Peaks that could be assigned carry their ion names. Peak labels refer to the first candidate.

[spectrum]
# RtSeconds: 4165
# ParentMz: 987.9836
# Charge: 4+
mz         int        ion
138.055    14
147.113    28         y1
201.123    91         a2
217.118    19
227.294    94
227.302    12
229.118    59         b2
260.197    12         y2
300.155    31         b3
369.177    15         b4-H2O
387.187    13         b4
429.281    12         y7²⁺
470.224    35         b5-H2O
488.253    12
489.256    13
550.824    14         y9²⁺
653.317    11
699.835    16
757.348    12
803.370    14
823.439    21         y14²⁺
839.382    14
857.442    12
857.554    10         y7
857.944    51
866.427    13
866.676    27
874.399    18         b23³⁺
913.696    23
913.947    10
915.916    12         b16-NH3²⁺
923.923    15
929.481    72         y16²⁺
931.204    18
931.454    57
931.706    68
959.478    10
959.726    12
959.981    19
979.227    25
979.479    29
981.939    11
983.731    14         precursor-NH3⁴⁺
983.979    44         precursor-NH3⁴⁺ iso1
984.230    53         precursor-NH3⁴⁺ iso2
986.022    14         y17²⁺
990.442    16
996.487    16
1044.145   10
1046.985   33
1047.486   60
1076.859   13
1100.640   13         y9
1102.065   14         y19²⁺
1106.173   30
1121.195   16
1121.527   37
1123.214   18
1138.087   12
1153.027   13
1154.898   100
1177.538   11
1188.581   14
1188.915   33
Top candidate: DIASTPHELYRNDYATMLPDSTEIDQDTINRIIK 90%
PTMs: none
Calculated mass: 3947.9211 Da
Intensity explained: 36%
Bonds covered: 12 of 33
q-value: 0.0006
Protein match: Collagen alpha-2(VI) chain (COL6A2, P12110)
Location: 203-236
Organism: Homo sapiens
Neutral mass: 3947.905 Da
Order taken from the database: D1-I2, T5-A15, T16-M17, P19-D20, S21-E23, I24-D25, Q26-D27, T28-I32

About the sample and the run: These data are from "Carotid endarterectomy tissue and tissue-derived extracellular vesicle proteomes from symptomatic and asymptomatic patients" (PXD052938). Sample from Homo sapiens. Protein digestion was performed with trypsin. MS2 spectra: HCD, acquired on Orbitrap Exploris 480.